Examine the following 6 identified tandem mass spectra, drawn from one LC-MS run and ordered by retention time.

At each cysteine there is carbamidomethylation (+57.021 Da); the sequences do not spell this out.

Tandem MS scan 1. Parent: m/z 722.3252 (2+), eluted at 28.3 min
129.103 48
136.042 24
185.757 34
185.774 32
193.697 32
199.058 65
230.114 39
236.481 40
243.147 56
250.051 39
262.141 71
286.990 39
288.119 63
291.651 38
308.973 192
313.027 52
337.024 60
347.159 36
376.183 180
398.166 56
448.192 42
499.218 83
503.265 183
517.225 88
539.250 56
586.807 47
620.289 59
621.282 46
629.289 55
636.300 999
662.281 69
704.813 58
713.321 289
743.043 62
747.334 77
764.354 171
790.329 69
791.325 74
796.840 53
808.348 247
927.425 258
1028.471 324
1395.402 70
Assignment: ADTQTYQPYNKD (very high)
Bond coverage: 9 of 11 | Protein match: Enhancer of rudimentary homolog (ERH, P84090)
Identified fragments:
internal TQ 230.114
internal NK 243.147
y2 262.141
b3 288.119
y3 376.183
b4-H2O 398.166
b5-H2O 499.218
internal PYNK 503.265
b5 517.225
y4 539.250
y10-H2O^2+ 620.289
y10^2+ 629.289
y5 636.300
b6-H2O 662.281
precursor-H2O^2+ 713.321
y6-NH3 747.334
y6 764.354
b7-H2O 790.329
b7-NH3 791.325
b7 808.348
y7 927.425
y8 1028.471

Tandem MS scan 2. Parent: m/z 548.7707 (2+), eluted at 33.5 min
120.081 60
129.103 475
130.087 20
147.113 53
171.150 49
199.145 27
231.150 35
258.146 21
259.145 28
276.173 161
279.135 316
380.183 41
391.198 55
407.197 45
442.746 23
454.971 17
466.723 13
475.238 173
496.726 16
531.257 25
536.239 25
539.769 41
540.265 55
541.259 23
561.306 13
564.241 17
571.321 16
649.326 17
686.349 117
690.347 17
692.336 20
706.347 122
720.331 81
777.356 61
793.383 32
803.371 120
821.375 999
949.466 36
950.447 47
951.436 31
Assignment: FKDGLEMEK (very high)
Bond coverage: 7 of 8 | Protein match: Translationally-controlled tumor protein (TPT1, P13693)
Identified fragments:
imm(F) 120.081
y1-H2O 129.103
y1-NH3 130.087
y1 147.113
y2-H2O 258.146
b2-NH3 259.145
b2 276.173
b3 391.198
y3 407.197
y8-NH3^2+ 466.723
y8^2+ 475.238
y4 536.239
precursor-H2O^2+ 539.769
precursor-NH3^2+ 540.265
b5 561.306
y5 649.326
b6 690.347
y6 706.347
b7-H2O 803.371
y8 949.466

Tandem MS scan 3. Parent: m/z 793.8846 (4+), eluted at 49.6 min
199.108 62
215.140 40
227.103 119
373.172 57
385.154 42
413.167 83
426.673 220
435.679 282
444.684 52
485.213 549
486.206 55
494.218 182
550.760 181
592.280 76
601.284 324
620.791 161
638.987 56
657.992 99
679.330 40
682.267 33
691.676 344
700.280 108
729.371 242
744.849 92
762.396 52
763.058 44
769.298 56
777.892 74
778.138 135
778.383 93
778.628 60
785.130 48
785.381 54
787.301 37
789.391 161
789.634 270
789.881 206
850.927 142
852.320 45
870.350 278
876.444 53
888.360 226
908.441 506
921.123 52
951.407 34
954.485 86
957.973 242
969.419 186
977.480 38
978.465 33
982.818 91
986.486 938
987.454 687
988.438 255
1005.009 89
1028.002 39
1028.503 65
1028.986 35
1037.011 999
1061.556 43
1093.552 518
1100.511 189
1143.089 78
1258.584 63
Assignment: PEGEGTESTVITGVDIVM[+15.9949]NHHLQETSFTK (high)
Bond coverage: 12 of 28 | Protein match: Translationally-controlled tumor protein (TPT1, P13693)
Identified fragments:
a2 199.108
internal IT 215.140
b2 227.103
internal TGVD 373.172
b4 413.167
y16^3+ 638.987
y17^3+ 657.992
b7-H2O 682.267
y18^3+ 691.676
b7 700.280
y19^3+ 729.371
y12^2+ 744.849
y20^3+ 762.396
b8-H2O 769.298
b22^3+ 778.383
y13-H2O^2+ 785.381
precursor-NH3^4+ 789.634
precursor-NH3^4+ M+1 789.881
y14^2+ 850.927
b9-H2O 870.350
y15-CH4SO^2+ 876.444
b9 888.360
y15^2+ 908.441
y17-CH4SO^2+ 954.485
y16^2+ 957.973
b10-H2O 969.419
y17-H2O^2+ 977.480
y27^3+ 982.818
y17^2+ 986.486
y18-CH4SO^2+ 1005.009
y18-H2O^2+ 1028.002
y18-NH3^2+ 1028.503
y18^2+ 1037.011
y19-CH4SO^2+ 1061.556
y19^2+ 1093.552
b11 1100.511
y20^2+ 1143.089
b13 1258.584

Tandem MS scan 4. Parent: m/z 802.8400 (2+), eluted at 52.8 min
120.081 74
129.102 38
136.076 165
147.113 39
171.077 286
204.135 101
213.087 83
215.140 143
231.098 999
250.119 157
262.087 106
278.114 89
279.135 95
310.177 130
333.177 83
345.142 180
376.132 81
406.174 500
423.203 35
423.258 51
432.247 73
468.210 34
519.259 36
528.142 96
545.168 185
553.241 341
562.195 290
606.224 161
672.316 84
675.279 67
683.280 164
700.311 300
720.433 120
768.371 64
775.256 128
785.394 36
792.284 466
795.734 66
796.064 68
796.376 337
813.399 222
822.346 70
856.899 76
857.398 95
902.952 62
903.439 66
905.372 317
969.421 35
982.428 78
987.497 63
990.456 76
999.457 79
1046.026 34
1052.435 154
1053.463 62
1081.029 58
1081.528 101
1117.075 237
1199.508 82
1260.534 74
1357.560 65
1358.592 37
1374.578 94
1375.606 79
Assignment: NYQFFIGENM[+15.9949]NPD (very high)
Bond coverage: 8 of 12 | Protein match: Translationally-controlled tumor protein (TPT1, P13693)
Identified fragments:
imm(F) 120.081
imm(Y) 136.076
y2-H2O 213.087
y2 231.098
a2 250.119
internal NM[+15.9949] 262.087
b2 278.114
y3 345.142
internal NM[+15.9949]N 376.132
b3 406.174
internal QFF 423.203
b4 553.241
y5 606.224
a5 672.316
b5-NH3 683.280
b5 700.311
y7-NH3 775.256
y7 792.284
b6-NH3 796.376
b6 813.399
y8 905.372
b8-NH3 982.428
b8 999.457
y9 1052.435
y10 1199.508
b10 1260.534
b11-NH3 1357.560
b11 1374.578

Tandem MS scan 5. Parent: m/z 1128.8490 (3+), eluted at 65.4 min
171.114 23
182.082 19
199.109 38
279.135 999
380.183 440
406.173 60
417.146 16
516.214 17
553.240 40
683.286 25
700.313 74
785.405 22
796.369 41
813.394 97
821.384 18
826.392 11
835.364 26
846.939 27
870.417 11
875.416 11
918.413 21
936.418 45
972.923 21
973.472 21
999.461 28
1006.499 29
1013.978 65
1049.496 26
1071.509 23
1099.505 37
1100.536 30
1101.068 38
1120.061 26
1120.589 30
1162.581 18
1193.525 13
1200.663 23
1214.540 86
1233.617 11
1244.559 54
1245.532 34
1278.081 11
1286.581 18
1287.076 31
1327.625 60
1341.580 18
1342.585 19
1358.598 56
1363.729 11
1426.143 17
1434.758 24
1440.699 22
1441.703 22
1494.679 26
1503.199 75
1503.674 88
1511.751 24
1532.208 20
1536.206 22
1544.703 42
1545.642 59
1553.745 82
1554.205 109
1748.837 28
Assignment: NYQFFIGENMNPDGM[+15.9949]VALLDYREDGVTPY (very high)
Bond coverage: 17 of 28 | Protein match: Translationally-controlled tumor protein (TPT1, P13693)
Identified fragments:
internal IG 171.114
y1 182.082
internal TP 199.109
y2 279.135
y3 380.183
b3 406.173
internal PDGM[+15.9949] 417.146
internal PDGM[+15.9949]V 516.214
b4 553.240
b5-NH3 683.286
b5 700.313
a6 785.405
b6-NH3 796.369
b6 813.394
b7 870.417
b8 999.461
y18^2+ 1013.978
y9 1099.505
y21^2+ 1193.525
y10 1214.540
b10 1244.559
y23-NH3^2+ 1278.081
y23^2+ 1286.581
y23^2+ M+1 1287.076
y11 1327.625
b11-NH3 1341.580
b11-NH3 M+1 1342.585
b11 1358.598
y12 1440.699
y12 M+1 1441.703
b26-NH3^2+ 1494.679
b26^2+ 1503.199
y13 1511.751
b27-H2O^2+ 1544.703
y27^2+ 1554.205

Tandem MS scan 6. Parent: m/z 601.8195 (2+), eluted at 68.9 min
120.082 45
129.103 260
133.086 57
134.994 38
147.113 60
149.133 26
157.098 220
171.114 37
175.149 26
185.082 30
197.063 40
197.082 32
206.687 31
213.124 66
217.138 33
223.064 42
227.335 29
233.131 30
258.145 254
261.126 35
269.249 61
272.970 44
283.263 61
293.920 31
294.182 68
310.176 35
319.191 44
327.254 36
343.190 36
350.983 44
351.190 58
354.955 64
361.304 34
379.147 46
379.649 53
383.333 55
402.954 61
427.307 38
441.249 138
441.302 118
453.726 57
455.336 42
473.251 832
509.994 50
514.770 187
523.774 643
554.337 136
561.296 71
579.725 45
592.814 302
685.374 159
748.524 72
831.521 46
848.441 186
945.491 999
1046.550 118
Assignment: GVTPYMIFFK (very high)
Bond coverage: 8 of 9 | Protein match: Translationally-controlled tumor protein (TPT1, P13693)
Identified fragments:
imm(F) 120.082
a2 129.103
y1 147.113
b2 157.098
internal PY-CO 233.131
b3 258.145
internal PY 261.126
y2 294.182
y5^2+ 343.190
y3 441.249
y7^2+ 473.251
y8-H2O^2+ 514.770
y8^2+ 523.774
y4 554.337
precursor-H2O^2+ 592.814
y5 685.374
y6 848.441
y7 945.491
y8 1046.550

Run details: Sample origin: Homo sapiens. Fragmented by HCD.